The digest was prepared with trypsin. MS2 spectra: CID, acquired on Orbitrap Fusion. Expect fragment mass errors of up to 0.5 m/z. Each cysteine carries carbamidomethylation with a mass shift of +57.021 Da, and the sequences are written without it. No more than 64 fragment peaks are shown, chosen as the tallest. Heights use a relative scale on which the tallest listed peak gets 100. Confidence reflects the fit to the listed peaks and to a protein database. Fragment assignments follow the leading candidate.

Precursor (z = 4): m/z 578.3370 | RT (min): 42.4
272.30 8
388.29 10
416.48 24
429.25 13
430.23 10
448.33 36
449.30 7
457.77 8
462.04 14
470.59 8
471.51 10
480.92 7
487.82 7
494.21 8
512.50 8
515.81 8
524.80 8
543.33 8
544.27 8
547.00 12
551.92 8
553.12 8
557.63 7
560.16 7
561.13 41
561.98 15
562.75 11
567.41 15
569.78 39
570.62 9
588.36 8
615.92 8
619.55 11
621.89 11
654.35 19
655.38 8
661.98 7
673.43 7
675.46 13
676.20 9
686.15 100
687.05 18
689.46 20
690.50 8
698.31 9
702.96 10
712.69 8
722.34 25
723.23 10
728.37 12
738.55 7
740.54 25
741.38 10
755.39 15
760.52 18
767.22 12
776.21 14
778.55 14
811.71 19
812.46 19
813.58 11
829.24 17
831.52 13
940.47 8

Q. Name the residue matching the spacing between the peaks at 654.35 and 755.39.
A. The spacing of 101.04 matches threonine (T), whose residue mass is 101.05.

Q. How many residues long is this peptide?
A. It contains 22 residues.

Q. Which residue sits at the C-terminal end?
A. K (lysine).

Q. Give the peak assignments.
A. 448.33: y4 | 689.46: y6 +KI | 760.52: y7 +A | 831.52: y8 +A | 416.48: y8++ | 480.92: y9++ +E | 686.15: y13++ | 778.55: y15++ +GK | 829.24: y16++ +T | 429.25: b4 | 654.35: b6 +PQ | 755.39: b7 +T | 940.47: b9 +GK | 619.55: b12++ +PIS | 676.20: b13++ +I | 740.54: b14++ +E | 776.21: b15++ +A | 811.71: b16++ +A | 543.33: y5-H2O | 449.30: y4 M+1 | 655.38: b6 M+1 | 690.50: y6 M+1

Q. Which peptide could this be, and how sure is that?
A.
#1 TGRNPQTGKPISIEAAKIPGFK	99%

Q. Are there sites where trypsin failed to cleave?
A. Missed sites: 2, after R3 and K17.